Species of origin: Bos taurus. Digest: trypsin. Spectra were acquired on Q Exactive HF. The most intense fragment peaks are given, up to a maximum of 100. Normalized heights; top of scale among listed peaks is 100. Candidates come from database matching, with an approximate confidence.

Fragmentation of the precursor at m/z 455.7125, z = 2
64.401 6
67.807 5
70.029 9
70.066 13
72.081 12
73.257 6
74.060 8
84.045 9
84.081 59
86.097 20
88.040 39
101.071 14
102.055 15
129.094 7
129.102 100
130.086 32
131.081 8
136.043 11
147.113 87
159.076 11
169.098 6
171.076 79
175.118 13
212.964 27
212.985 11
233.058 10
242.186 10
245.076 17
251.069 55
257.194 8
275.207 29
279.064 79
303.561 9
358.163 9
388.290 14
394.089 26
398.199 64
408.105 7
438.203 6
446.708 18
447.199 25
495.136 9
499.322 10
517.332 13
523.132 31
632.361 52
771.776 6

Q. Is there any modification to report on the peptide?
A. Yes. To report: dioxidation on M2.

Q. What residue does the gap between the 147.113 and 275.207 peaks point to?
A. The gap comes to 128.094. The residue that fits is lysine (K), residue mass 128.095.

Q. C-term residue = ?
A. Residue: lysine (K).

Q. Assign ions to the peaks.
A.
147.113,y1
275.207,y2
388.290,y3
517.332,y4
632.361,y5
398.199,y6(2+)
279.064,b2
394.089,b3
523.132,b4
129.102,y1-H2O
130.086,y1-NH3
499.322,y4-H2O
88.040,a1
251.069,a2
495.136,a4
446.708,p-H2O(2+)
447.199,p-NH3(2+)
242.186,int LK
245.076,int DE
358.163,int DEL
408.105,int M[Dioxidation]DE
84.045,imm. E-H2O
84.081,imm. K-NH3
86.097,imm. L/I
102.055,imm. E

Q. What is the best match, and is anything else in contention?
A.
1) DM[Dioxidation]DELKK (confidence 90%)

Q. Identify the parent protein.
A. Sodium/potassium-transporting ATPase subunit alpha-1 (ATP1A1, Q08DA1), residues 29 to 35.

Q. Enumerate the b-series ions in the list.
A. b2, b3 and b4.

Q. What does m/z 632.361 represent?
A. m/z 632.361 is assigned as y5, that is, the last 5 residues (DELKK), charge 1+.

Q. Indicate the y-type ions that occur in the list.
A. y1, y2, y3, y4, y5 and y6.